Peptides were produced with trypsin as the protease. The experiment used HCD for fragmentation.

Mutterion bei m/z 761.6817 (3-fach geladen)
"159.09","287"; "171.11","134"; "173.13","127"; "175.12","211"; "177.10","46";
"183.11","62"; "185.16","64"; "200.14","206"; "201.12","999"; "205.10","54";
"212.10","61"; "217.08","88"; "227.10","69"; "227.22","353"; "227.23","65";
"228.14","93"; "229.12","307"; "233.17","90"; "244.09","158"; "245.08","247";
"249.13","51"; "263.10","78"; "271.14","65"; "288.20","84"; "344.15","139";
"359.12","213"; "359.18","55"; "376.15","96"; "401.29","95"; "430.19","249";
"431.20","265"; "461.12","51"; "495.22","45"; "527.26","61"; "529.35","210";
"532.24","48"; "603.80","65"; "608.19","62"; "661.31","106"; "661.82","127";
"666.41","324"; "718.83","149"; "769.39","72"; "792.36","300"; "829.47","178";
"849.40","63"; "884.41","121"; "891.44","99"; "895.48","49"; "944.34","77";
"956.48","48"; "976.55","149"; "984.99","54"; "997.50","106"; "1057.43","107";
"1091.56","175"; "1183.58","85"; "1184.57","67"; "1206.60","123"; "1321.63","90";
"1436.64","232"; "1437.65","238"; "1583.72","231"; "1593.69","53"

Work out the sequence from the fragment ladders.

Given a precursor m/z of 761.6817 and a charge of 3+, the neutral mass equals 2282.023 Da.

y ladder from the C-terminus, baseline water + proton = 19.018:
y1 175.12: +156.10 = R
y2 288.20: +113.08 = L/I
y3 401.29: +113.09 = L/I
y4 529.35: +128.06 = Q
y5 666.41: +137.06 = H
y6 829.47: +163.06 = Y
y7 976.55: +147.08 = F
y8 1091.56: +115.01 = D
y9 1206.60: +115.04 = D
y10 1321.63: +115.03 = D
y11 1436.64: +115.01 = D
y12 1583.72: +147.08 = F
Mass difference, last y ion to MH+: 699.31 = residues not identified by this step

b-ion series, N-terminus onward, starting at 1.007 (a proton):
b2 229.12: +228.11 = a gap, perhaps D + L/I, or E + V, or M + P
b3 344.15: +115.03 = D

Between the cleavages of b 344.15 and y 1583.72, by the precursor mass: 356.17 = residues not identified by this step

Together the steps give <228.11>D<356.17>FDDDDFYHQLLR, with each open stretch written as its mass. Read L as L or I.

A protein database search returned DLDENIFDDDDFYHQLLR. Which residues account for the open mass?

228.11 Da is DL, whose residues add up to 228.111.
356.17 Da is ENI, whose residues add up to 356.170.
Calculated mass 2282.013 Da; observed 2282.023 Da.

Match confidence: confident, 99%
Ion assignments: 175.12 is y1, 200.14 is int. NI-CO, 201.12 is a2, 217.08 is int. DE-CO, 228.14 is int. NI, 229.12 is b2, 244.09 is int. EN, 245.08 is int. DE, 263.10 is int. FD, 288.20 is y2, 344.15 is b3, 359.12 is int. DEN, 401.29 is y3, 461.12 is int. DDDD, 529.35 is y4, 603.80 is y9++, 661.31 is y10++, 661.82 is y10++ isotope, 666.41 is y5, 718.83 is y11++, 792.36 is y12++, 829.47 is y6, 976.55 is y7, 1091.56 is y8, 1206.60 is y9, 1321.63 is y10, 1436.64 is y11, 1437.65 is y11 isotope, 1583.72 is y12